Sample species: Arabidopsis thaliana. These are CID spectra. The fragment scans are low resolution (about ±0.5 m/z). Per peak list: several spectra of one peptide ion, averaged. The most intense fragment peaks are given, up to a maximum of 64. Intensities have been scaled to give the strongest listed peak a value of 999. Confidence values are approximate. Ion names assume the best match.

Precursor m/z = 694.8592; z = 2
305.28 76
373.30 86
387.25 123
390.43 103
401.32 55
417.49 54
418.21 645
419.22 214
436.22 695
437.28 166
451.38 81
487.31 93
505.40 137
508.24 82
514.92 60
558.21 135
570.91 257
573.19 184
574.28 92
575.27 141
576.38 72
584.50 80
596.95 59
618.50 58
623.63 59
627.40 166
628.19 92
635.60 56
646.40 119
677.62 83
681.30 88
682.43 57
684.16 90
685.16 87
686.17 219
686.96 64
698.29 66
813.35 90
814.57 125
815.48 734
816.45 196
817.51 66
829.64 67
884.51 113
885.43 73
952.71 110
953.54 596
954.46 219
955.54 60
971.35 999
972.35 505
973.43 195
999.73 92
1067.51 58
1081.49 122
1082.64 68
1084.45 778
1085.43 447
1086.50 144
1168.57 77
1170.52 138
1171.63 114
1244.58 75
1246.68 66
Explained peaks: 436.22 [y3+ +NFR] | 698.29 [y5+ +FD] | 813.35 [y6+ +D] | 884.51 [y7+ +A] | 971.35 [y8+ +S] | 418.21 [b1+ +(itraq8)-I] | 505.40 [b2+ +S] | 953.54 [b6+] | 1067.51 [b7+ +N] | 305.28 [y2-NH3+] | 681.30 [y5-NH3+] | 487.31 [b2-H2O+] | 558.21 [b3-H2O+] | 390.43 [a1+] | 686.17 [parent-H2O++] | 419.22 [b1+ isotope] | 437.28 [y3+ isotope] | 885.43 [y7+ isotope] | 954.46 [b6+ isotope] | 972.35 [y8+ isotope]
Plausible peptides:
- (itraq8)-ISADFDNFR (prob. 0.99)
Modifications: an iTRAQ 8-plex tag on the N-terminus | Molecular formula: C55[13C]7H93N16[15N]O19 | Calculated monoisotopic mass: 1387.7039 Da | Explained intensity: 47%